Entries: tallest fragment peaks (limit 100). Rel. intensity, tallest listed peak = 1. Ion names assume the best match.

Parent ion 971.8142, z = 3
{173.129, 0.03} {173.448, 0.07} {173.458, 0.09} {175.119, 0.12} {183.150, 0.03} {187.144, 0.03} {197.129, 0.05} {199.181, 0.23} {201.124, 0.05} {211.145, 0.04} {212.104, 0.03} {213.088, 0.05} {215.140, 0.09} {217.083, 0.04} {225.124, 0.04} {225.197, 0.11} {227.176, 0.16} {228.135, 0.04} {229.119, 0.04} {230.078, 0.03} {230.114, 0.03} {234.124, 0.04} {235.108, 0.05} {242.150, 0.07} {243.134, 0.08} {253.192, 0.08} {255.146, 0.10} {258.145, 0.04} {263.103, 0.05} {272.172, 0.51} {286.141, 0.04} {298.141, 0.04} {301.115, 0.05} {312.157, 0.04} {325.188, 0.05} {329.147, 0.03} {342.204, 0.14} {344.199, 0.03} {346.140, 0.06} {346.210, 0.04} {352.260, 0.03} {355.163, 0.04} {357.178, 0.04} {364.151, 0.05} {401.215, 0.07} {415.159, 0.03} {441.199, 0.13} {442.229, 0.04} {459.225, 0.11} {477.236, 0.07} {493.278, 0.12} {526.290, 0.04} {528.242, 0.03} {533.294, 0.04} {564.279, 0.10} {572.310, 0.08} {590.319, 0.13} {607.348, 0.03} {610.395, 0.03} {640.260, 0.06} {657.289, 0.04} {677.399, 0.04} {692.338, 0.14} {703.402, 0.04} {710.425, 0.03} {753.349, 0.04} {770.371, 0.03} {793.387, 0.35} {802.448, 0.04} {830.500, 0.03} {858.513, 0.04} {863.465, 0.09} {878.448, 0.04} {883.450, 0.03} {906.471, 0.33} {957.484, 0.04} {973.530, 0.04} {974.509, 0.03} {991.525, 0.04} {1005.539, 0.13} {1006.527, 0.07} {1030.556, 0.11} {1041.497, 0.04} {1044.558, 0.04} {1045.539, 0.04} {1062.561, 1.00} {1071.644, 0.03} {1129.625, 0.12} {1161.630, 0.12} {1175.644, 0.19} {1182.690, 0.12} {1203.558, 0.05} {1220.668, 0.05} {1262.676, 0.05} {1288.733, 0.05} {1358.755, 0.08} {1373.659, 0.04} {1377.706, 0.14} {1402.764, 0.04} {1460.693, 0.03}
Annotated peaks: 175.119 y1+ | 272.172 y2+ | 401.215 y3+ | 564.279 y4+ | 692.338 y5+ | 793.387 y6+ | 906.471 y7+ | 1005.539 y8+ | 1062.561 y9+ | 1161.630 y10+ | 1262.676 y11+ | 1377.706 y12+ | 227.176 b2+ | 342.204 b3+ | 590.319 b5+ | 703.402 b6+ | 255.146 y2-NH3+ | 1044.558 y9-H2O+ | 1045.539 y9-NH3+ | 572.310 b5-H2O+ | 199.181 a2+ | 173.129 internal-TV-CO | 187.144 internal-TL-CO | 197.129 internal-TL-H2O | 201.124 internal-TV | 212.104 internal-TQ-H2O | 215.140 internal-TL | 217.083 internal-DT | 229.119 internal-ID | 230.114 internal-TQ | 235.108 internal-DF-CO | 258.145 internal-SGI | 263.103 internal-DF | 286.141 internal-GID | 346.140 internal-DFT-H2O | 364.151 internal-DFT | 477.236 internal-IDFT
Call: IIDFTLTNC(+57.02)SNSGIDTVGVLTQYEPR [almost certain, 99%]
Chemical formula: C126H201N33O44S | Mass error: -0.6 ppm | Matched intensity: 58% | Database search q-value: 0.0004 | Protein's organism: Fusobacterium nucleatum | Observed mass: 2912.421 Da | Stretches of unproven order: F4-T5, T7-I14

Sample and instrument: The sample originates from Fusobacterium nucleatum subsp. nucleatum ATCC 23726. Conditions of this sample: strain: ATCC 23726; material: cells; genome: NZ_CP028109.1. The sample was digested using trypsin. Fragmentation was carried out by HCD, with Orbitrap Fusion as the instrument.